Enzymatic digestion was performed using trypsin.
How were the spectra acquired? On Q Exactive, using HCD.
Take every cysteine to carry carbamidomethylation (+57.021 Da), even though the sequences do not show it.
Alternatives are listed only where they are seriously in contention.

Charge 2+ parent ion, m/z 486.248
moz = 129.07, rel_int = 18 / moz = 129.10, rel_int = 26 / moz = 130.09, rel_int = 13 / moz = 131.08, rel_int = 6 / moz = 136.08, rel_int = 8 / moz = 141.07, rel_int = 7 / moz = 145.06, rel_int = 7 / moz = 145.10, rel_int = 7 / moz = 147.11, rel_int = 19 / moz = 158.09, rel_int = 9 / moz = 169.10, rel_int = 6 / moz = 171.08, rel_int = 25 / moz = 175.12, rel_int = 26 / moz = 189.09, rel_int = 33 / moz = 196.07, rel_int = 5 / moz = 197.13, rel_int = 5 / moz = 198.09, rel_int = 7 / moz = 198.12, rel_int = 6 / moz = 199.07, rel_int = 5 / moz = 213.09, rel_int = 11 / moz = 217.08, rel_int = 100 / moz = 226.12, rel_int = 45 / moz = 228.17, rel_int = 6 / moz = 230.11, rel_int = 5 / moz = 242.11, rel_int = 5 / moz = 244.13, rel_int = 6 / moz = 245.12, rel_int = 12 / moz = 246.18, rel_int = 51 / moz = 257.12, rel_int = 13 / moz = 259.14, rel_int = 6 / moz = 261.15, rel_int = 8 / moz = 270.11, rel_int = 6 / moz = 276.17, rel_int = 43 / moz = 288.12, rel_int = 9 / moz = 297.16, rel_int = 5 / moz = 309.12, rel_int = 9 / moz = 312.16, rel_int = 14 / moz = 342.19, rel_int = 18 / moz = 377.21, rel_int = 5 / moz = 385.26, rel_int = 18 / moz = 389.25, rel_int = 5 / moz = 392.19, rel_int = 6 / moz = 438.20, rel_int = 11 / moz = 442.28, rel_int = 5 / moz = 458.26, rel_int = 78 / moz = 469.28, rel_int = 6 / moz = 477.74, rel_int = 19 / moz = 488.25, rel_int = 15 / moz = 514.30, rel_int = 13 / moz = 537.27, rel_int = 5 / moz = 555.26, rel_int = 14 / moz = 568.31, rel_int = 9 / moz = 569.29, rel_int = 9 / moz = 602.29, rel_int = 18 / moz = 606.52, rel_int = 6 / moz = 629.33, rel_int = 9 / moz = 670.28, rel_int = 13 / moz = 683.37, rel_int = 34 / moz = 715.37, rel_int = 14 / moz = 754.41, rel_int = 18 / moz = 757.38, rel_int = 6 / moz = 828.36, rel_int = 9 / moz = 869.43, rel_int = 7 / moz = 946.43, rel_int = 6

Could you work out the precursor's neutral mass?
(m/z − 1.00728) × 2 = 970.481 Da.

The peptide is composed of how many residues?
9 residues in total.

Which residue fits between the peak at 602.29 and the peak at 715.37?
Taking the difference yields 113.08, in agreement with leucine or isoleucine (L/I), residue mass 113.08.

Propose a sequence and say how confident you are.
AGQINPDTR - 0.95

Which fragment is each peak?
y1 +R (175.12), y2 +T (276.17), y4 +PD (488.25), y5 +N (602.29), y6 +I (715.37), b2 +AG (129.07), b3 +Q (257.12), y1-NH3 (158.09), y2-NH3 (259.14), precursor-NH3²⁺ (477.74)
Probable co-eluting peptide: TDAPQPDVK (2+), giving y1 (147.11), b2 (217.08), y2 (246.18), b3 (288.12), y4 (458.26), y6 (683.37), y7 (754.41), y8 (869.43)